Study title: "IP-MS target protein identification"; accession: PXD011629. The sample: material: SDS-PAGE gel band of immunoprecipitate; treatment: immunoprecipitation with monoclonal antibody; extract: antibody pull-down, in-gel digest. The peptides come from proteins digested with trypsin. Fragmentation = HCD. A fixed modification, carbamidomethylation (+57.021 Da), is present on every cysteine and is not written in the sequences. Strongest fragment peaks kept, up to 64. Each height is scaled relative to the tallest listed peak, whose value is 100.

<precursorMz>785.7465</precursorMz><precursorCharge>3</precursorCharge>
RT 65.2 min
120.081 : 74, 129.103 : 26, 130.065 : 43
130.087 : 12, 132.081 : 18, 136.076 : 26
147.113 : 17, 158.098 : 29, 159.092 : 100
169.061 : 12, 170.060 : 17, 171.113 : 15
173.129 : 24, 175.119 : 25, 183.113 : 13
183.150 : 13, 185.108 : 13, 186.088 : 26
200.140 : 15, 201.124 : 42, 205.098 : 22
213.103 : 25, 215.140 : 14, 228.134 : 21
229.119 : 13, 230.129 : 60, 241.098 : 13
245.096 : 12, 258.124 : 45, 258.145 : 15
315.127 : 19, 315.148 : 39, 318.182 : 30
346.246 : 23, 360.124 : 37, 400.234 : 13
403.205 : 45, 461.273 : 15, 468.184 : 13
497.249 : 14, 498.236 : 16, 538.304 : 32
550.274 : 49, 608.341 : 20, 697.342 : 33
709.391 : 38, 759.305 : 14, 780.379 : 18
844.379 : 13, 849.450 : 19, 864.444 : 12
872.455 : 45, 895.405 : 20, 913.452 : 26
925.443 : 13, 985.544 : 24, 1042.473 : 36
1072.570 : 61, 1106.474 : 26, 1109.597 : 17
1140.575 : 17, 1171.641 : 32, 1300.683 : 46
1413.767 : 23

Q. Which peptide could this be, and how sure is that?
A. WAGLSIGQEIEVSLYTFDKAK - 0.99

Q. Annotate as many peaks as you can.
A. 147.113 [y1]; 346.246 [y3]; 461.273 [y4]; 608.341 [y5]; 709.391 [y6]; 872.455 [y7]; 985.544 [y8]; 1072.570 [y9]; 1171.641 [y10]; 1300.683 [y11]; 1413.767 [y12]; 864.444 [y15++]; 258.124 [b2]; 315.148 [b3]; 129.103 [y1-H2O]; 130.087 [y1-NH3]; 200.140 [y2-H2O]; 201.124 [y2-NH3]; 497.249 [b5-H2O]; 925.443 [b9-NH3]; 230.129 [a2]; 171.113 [int(GL)]; 186.088 [int(GQ)]; 229.119 [int(EV)]; 258.145 [int(GLS)]; 120.081 [imm. F]; 136.076 [imm. Y]; 159.092 [imm. W]

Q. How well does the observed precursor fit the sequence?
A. The calculated value is m/z 785.7459, and the resulting error is +0.8 ppm.

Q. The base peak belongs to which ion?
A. What appears at m/z 159.092 is imm. W, namely the immonium ion of tryptophan.

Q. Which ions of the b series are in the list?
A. b2 and b3.